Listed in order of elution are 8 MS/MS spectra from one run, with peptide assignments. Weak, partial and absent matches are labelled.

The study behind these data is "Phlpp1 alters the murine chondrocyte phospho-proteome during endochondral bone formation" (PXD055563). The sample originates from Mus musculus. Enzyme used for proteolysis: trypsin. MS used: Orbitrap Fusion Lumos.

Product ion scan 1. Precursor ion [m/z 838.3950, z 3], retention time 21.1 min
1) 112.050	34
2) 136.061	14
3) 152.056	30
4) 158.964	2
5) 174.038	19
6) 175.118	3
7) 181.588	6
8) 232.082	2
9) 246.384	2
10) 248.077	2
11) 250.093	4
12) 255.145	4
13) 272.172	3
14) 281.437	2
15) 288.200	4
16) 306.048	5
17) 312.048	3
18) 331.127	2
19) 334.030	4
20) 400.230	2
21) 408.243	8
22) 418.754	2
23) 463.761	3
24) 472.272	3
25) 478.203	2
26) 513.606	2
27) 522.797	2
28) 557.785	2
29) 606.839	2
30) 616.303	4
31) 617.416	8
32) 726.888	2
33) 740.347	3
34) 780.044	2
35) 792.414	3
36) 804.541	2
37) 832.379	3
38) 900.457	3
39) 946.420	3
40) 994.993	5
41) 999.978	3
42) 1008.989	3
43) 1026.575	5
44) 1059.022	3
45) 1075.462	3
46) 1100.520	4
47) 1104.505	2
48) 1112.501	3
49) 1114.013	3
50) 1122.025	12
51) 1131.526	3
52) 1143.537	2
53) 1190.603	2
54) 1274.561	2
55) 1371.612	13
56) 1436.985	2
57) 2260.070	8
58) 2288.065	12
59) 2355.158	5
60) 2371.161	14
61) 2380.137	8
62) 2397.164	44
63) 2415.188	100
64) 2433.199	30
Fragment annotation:
175.118 → y1
272.172 → y2
400.230 → y3
616.303 → y5
832.379 → y7
946.420 → y8
1075.462 → y9
1274.561 → y11
1371.612 → y12
617.416 → b2
255.145 → y2-NH3
408.243 → b4-H3PO4++
472.272 → b5-H3PO4++
522.797 → b6-H3PO4++
606.839 → b8-H3PO4++
792.414 → b11-H3PO4++
900.457 → b13-H3PO4++
1112.501 → b16-H2O++
First choice: [TMTpro]-RRES[Phospho]QTPAQENSESEQPR
Certainty: 0.90
Alternatives: none
Protein's organism: Mus musculus | Observed mass: 2512.163 Da

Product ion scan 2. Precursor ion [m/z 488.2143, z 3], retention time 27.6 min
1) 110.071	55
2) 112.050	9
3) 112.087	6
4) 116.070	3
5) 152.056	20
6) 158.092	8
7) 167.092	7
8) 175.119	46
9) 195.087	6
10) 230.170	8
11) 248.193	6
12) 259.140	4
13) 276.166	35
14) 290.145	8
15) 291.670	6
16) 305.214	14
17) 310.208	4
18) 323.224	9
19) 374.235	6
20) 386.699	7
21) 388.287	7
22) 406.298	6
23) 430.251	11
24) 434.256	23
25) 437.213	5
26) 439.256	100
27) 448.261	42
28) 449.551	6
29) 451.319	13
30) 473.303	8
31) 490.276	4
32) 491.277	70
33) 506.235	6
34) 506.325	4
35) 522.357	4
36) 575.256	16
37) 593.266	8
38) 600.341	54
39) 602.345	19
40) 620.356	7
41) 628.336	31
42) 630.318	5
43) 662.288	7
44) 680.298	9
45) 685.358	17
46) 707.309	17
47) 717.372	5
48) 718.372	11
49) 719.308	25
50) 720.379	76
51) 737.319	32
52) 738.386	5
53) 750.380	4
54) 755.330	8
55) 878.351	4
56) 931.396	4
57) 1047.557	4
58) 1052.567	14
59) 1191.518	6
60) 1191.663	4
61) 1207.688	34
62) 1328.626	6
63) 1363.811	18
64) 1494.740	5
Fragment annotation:
175.119 → y1
290.145 → y2
437.213 → y3
434.256 → b1
491.277 → b2
628.336 → b3
685.358 → b4
386.699 → b5++
158.092 → y1-NH3
506.235 → y4-H3PO4
593.266 → y5-H3PO4
680.298 → y6-H3PO4
737.319 → y7-H3PO4
931.396 → y9-H3PO4
600.341 → a3
110.071 → immonium H
112.087 → immonium R-NH3
305.214 → whole tag
First choice: [TMTpro]-EGHGSSS[Phospho]FDR
Certainty: 0.80
Alternatives: [TMTpro]-EGHGSS[Phospho]SFDR [0.15]
Protein's organism: Mus musculus | Observed mass: 1461.621 Da

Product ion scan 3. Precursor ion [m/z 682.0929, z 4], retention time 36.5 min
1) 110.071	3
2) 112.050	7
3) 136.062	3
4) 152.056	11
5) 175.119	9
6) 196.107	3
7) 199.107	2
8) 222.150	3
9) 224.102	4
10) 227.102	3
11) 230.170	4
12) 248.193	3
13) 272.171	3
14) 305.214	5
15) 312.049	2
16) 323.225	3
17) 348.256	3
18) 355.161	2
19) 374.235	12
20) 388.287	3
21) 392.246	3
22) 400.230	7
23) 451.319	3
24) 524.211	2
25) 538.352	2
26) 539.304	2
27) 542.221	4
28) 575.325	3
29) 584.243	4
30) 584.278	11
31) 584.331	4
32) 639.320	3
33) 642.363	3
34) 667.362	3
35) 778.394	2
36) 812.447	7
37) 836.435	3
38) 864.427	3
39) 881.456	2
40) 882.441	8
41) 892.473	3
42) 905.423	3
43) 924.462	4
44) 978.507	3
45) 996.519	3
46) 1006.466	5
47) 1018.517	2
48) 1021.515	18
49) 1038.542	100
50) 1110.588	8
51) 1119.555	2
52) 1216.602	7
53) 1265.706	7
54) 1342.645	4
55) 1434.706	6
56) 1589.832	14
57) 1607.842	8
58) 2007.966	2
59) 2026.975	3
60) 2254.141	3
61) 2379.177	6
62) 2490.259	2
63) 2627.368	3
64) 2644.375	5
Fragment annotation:
175.119 → y1
400.230 → y3
812.447 → y6
1038.542 → y8
1434.706 → y12
2254.141 → y19
539.304 → y4-NH3
667.362 → y5-NH3
924.462 → y7-NH3
1021.515 → y8-NH3
2026.975 → y17-NH3
1589.832 → b12-H3PO4
199.107 → internal-PE-CO
227.102 → internal-PE
355.161 → internal-PEQ
639.320 → internal-PEQQR
110.071 → immonium H
305.214 → whole tag
First choice: [TMTpro]-S[Phospho]PITTNHRPSPDPEQQRPQR
Certainty: 0.75
Alternatives: [TMTpro]-SPIT[Phospho]TNHRPSPDPEQQRPQR [0.05]; [TMTpro]-SPITT[Phospho]NHRPSPDPEQQRPQR [0.05]
Protein's organism: Mus musculus | Observed mass: 2724.342 Da

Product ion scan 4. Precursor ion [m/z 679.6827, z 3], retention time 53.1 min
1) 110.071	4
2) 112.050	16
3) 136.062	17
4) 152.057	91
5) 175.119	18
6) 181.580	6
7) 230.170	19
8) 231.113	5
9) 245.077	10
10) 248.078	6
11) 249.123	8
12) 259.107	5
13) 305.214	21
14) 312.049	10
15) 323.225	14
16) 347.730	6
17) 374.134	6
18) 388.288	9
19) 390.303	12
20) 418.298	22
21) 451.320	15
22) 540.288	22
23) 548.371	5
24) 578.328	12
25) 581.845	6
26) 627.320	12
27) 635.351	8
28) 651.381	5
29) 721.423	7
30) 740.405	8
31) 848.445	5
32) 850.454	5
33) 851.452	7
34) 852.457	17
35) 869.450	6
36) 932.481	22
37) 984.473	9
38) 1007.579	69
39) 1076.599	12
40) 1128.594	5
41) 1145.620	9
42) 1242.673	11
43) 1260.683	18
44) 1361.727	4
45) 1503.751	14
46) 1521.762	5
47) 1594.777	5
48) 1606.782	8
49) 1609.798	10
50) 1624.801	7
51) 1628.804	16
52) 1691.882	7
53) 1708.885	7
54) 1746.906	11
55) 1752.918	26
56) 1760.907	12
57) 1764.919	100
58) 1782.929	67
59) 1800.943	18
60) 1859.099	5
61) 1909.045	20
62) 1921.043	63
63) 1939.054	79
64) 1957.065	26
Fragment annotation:
175.119 → y1
347.730 → y3++
1007.579 → y6
418.298 → b1
578.328 → b2
1076.599 → y7-H3PO4
1260.683 → y9-H3PO4
1361.727 → y10-H3PO4
1521.762 → y11-H3PO4
932.481 → b6-H3PO4
390.303 → a1
651.381 → a3
305.214 → whole tag
First choice: [TMTpro]-IC[Carbamidomethyl]TPSS[Phospho]PSESK[TMTpro]R
Certainty: 0.95
Alternatives: none
Protein's organism: Mus musculus | Observed mass: 2036.026 Da

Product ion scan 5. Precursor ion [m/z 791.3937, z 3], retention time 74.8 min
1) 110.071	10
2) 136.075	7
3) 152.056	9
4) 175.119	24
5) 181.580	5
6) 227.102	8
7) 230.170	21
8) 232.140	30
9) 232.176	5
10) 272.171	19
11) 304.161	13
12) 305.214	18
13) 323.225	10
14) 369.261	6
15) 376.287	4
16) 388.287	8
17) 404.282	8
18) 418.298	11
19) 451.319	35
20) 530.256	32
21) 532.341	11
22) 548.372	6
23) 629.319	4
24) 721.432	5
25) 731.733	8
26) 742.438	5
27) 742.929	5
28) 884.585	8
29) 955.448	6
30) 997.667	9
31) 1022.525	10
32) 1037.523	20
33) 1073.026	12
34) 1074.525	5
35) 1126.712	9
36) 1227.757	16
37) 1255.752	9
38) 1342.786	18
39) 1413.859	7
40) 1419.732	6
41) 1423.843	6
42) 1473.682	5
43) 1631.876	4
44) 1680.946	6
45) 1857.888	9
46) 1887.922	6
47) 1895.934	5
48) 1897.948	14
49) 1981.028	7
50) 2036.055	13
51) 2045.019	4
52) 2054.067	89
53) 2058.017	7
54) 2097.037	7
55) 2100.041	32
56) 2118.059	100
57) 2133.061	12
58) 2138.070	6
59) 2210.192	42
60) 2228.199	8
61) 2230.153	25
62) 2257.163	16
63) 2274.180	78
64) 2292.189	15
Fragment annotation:
175.119 → y1
304.161 → y2
530.256 → y4
369.261 → b1++
884.585 → b2
997.667 → b3
1126.712 → b4
1255.752 → b5
1342.786 → b6
721.432 → b7++
1423.843 → b7-H2O
1227.757 → a5
305.214 → whole tag
First choice: [TMTpro]-K[TMTpro]FLEESVSM[Oxidation]S[Phospho]PEER
Certainty: 0.85
Alternatives: [TMTpro]-K[TMTpro]FLEESVS[Phospho]M[Oxidation]SPEER [0.10]
Observed mass: 2371.159 Da

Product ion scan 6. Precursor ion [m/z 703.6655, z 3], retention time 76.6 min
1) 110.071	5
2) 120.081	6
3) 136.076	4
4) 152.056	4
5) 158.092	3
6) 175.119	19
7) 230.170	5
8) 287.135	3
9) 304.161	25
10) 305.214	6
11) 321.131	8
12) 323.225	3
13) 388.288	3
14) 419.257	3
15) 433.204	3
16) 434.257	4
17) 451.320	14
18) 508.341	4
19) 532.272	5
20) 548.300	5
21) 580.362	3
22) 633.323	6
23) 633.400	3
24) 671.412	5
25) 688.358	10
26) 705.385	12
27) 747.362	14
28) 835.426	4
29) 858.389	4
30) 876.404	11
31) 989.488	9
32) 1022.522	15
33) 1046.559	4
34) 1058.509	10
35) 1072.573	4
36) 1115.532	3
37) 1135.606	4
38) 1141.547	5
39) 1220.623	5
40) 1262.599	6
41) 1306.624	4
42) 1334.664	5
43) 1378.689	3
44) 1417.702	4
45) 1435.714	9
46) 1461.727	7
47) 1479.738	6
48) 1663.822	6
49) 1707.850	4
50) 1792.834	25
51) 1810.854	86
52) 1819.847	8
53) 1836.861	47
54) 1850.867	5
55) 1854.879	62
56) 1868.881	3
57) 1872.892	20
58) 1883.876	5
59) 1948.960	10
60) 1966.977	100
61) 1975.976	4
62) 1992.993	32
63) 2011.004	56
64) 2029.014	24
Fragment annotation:
175.119 → y1
304.161 → y2
433.204 → y3
532.272 → y4
633.323 → y5
747.362 → y6
876.404 → y7
989.488 → y8
434.257 → b1
705.385 → b3
158.092 → y1-NH3
287.135 → y2-NH3
858.389 → y7-H2O
1058.509 → y9-H3PO4
1306.624 → y11-H3PO4
688.358 → b3-NH3
835.426 → b4-NH3
1022.522 → b6-H3PO4
1135.606 → b7-H3PO4
1378.689 → b9-H3PO4
1479.738 → b10-H3PO4
1707.850 → b12-H3PO4
120.081 → immonium F
305.214 → whole tag
First choice: [TMTpro]-ERDFTS[Phospho]LENTVEER
Certainty: 0.85
Alternatives: [TMTpro]-ERDFT[Phospho]SLENTVEER [0.15]
Protein's organism: Mus musculus | Observed mass: 2107.975 Da

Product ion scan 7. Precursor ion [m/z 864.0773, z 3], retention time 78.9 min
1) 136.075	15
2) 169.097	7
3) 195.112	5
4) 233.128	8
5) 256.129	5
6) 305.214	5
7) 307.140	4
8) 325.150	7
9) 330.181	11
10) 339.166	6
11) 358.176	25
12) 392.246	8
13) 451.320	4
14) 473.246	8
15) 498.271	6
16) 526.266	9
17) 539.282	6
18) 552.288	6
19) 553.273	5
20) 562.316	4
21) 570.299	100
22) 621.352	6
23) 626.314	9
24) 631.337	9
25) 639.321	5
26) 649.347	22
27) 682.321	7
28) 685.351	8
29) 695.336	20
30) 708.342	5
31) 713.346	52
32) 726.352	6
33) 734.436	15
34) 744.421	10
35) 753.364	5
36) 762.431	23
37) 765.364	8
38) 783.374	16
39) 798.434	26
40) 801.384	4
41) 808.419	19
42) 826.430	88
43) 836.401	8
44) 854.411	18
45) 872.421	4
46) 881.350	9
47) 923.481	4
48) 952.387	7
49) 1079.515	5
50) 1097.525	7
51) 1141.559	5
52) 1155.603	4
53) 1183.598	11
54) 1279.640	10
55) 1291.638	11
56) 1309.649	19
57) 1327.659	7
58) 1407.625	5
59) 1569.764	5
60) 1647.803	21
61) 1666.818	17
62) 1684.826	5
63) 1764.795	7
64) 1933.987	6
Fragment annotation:
473.246 → y5
570.299 → y6
881.350 → y9
952.387 → y10
1407.625 → y15
1764.795 → y18
392.246 → b1
539.282 → b2
626.314 → b3
713.346 → b4
826.430 → b5
923.481 → b6
1183.598 → b8
552.288 → y6-H2O
553.273 → y6-NH3
639.321 → y7-H3PO4
726.352 → y8-H3PO4
783.374 → y9-H3PO4
854.411 → y10-H3PO4
1141.559 → y13-H3PO4
1309.649 → y15-H3PO4
1569.764 → y17-H3PO4
1666.818 → y18-H3PO4
562.316 → b3-CH4SO
649.347 → b4-CH4SO
695.336 → b4-H2O
762.431 → b5-CH4SO
808.419 → b5-H2O
685.351 → a4
798.434 → a5
1155.603 → a8
169.097 → internal-PA
195.112 → internal-PP
256.129 → internal-PAS
339.166 → internal-PPGS
358.176 → internal-PPY
526.266 → internal-PPYPA
136.075 → immonium Y
305.214 → whole tag
First choice: [TMTpro]-SM[Oxidation]SSIPPYPASSLAGSS[Phospho]PPGSGR
Certainty: 0.95
Alternatives: none
Protein's organism: Mus musculus | Observed mass: 2589.210 Da

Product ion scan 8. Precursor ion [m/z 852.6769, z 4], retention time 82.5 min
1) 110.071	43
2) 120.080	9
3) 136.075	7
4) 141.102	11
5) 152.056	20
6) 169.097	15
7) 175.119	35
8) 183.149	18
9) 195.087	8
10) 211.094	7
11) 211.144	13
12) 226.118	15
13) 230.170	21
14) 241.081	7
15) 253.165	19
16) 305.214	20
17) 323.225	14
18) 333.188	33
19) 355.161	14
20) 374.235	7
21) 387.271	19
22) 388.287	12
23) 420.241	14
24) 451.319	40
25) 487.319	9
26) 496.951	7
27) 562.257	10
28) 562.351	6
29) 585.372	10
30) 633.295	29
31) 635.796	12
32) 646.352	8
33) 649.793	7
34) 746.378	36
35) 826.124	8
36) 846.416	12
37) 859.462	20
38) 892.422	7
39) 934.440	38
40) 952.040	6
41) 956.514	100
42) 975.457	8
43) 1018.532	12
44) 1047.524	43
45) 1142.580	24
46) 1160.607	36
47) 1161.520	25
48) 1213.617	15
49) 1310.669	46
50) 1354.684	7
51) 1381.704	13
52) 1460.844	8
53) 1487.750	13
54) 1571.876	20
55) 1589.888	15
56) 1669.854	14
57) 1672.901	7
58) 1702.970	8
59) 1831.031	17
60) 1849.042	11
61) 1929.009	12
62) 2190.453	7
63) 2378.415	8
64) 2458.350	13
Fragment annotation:
175.119 → y1
333.188 → y3
562.257 → y5
633.295 → y6
746.378 → y7
859.462 → y8
956.514 → y9
1142.580 → y11
1213.617 → y12
1310.669 → y13
1381.704 → y14
420.241 → b1
1487.750 → b8-H3PO4
1929.009 → b12-H3PO4
226.118 → internal-PAG
355.161 → internal-PAGE
305.214 → whole tag
First choice: [TMTpro]-DGRGS[Phospho]EK[TMTpro]S[Phospho]VTIQAPAGEPLLANDSAR
Certainty: 0.70
Alternatives: [TMTpro]-DGRGS[Phospho]EK[TMTpro]SVT[Phospho]IQAPAGEPLLANDSAR [0.20]; [TMTpro]-DGRGSEK[TMTpro]S[Phospho]VT[Phospho]IQAPAGEPLLANDSAR [0.10]
Protein's organism: Mus musculus | Observed mass: 3406.678 Da